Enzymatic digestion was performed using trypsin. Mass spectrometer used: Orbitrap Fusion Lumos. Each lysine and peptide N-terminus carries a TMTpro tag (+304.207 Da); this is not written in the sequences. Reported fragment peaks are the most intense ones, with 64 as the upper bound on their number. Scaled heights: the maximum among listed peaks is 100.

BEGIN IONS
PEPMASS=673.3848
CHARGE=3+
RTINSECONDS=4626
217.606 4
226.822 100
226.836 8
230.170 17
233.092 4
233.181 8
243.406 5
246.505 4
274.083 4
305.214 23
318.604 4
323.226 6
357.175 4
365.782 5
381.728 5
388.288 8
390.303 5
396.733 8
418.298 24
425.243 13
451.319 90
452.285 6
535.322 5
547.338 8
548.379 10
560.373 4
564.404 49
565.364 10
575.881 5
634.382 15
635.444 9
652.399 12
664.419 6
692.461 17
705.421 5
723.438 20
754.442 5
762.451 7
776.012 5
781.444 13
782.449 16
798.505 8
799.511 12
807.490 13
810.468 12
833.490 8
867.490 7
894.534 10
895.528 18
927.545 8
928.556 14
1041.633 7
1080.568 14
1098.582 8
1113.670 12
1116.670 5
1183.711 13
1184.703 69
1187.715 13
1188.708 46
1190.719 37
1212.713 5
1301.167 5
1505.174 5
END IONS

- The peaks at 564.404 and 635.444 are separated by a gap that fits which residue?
  The peaks are 71.040 apart, matching alanine (A) with residue mass 71.037.

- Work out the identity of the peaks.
  451.319: y1
564.404: y2
305.214: tag ion
723.438: b4
692.461: y4
634.382: b3-H2O
1080.568: b9-H2O
807.490: y5
652.399: b3
810.468: b5
565.364: b2
635.444: y3
1098.582: b9
867.490: b6
452.285: b1
705.421: b4-H2O
357.175: LDGA internal

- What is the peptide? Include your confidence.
  FLSASGSGSLDGALK, probability 0.99